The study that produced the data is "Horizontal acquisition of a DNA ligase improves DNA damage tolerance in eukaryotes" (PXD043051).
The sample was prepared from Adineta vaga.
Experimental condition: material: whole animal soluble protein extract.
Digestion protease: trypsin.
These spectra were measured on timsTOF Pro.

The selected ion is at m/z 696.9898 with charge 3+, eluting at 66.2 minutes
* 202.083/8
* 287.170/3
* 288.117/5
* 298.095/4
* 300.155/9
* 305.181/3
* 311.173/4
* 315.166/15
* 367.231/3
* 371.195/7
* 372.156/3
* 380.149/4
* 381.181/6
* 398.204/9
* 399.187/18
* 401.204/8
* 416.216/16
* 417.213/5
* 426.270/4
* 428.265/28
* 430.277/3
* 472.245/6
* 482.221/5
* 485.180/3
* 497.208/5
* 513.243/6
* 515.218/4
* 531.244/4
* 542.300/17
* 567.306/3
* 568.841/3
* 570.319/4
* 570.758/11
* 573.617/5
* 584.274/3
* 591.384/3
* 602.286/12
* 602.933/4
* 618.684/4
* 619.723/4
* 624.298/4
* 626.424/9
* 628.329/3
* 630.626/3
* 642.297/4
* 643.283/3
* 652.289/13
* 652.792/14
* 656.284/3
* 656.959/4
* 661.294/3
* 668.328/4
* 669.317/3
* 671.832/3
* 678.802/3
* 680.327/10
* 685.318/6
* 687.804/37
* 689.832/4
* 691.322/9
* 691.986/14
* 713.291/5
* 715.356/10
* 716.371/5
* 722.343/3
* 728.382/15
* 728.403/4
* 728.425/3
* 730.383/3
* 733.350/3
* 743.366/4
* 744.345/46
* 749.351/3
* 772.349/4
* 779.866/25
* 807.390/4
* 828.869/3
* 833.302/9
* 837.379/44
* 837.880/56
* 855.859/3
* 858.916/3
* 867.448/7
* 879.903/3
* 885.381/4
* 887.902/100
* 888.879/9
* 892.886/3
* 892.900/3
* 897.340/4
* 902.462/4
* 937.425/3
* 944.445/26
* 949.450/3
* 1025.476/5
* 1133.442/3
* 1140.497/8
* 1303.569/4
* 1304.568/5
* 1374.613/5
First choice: SNITDALAYDC[+57.0215]HWNPVGR - 99%
Backbone bonds with an ion: 12 of 17; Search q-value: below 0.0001; Observed mass: 2087.948 Da
Fragment annotation:
202.083: b2
287.170: a3
288.117: internal TDA
298.095: internal C[+57.0215]H
300.155: internal DAL
311.173: internal NPV
315.166: b3
371.195: internal DALA
398.204: b4-H2O
399.187: b4-NH3
401.204: internal ITDA
416.216: b4
428.265: y4
513.243: y8 2+
531.244: b5
542.300: y5
570.758: y9 2+
584.274: b6-H2O
602.286: b6
643.283: y10-H2O 2+
652.289: y10 2+
652.792: y10 2+ iso1
678.802: y11-H2O 2+
687.804: y11 2+
691.322: parent-NH3 3+
715.356: b7
728.382: y6
744.345: y12 2+
779.866: y13 2+
828.869: y14-NH3 2+
837.379: y14 2+
837.880: y14 2+ iso1
887.902: y15 2+
944.445: y16 2+
949.450: b9
1025.476: y8
1140.497: y9
1303.569: y10
1304.568: y10 iso1
1374.613: y11